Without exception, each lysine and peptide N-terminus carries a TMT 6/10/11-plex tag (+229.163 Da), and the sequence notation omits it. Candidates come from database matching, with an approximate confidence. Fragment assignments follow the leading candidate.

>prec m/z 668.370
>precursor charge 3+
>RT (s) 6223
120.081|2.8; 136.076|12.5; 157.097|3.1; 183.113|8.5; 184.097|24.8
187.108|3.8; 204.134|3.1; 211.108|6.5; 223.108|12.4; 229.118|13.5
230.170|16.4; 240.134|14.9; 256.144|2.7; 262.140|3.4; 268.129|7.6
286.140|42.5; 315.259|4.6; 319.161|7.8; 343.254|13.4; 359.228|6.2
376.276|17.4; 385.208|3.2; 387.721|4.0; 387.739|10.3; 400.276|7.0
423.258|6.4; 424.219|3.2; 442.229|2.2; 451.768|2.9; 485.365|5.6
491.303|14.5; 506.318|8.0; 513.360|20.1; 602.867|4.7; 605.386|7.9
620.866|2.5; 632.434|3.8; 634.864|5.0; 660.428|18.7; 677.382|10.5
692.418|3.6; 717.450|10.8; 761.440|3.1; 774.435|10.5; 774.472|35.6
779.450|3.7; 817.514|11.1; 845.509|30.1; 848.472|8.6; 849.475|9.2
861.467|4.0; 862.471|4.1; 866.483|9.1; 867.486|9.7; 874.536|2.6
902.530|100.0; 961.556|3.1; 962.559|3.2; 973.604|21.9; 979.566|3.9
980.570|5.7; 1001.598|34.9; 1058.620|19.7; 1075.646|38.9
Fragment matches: 376.276 is y1 | 491.303 is y2 | 677.382 is y3 | 774.435 is y4 | 387.721 is y4^2 | 861.467 is y5 | 343.254 is b1 | 506.318 is b2 | 605.386 is b3 | 692.418 is b4 | 779.450 is b5 | 866.483 is b6 | 979.566 is b7 | 761.440 is b5-H2O | 848.472 is b6-H2O | 961.556 is b7-H2O | 315.259 is a1 | 136.076 is imm. Y | 230.170 is intact tag | 849.475 is b6-H2O iso1 | 862.471 is y5 iso1 | 867.486 is b6 iso1 | 962.559 is b7-H2O iso1
Possible peptides:
#1 LYVSSSLYSPWDK, high
Modified residues: only the fixed ones | Share of listed intensity explained: 24% | Measured neutral mass: 2002.088 Da | Residues the ladder does not order: none

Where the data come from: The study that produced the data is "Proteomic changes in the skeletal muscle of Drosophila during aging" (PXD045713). Species sampled: Drosophila melanogaster. Recorded for this sample: run type: fraction series; strain: w1118; material: thorax (skeletal muscle), male; mixed conditions: age 1 week and 8 weeks; fraction: 14. The digestion used trypsin. Tandem mass spectra were obtained on Orbitrap Fusion by means of HCD fragmentation.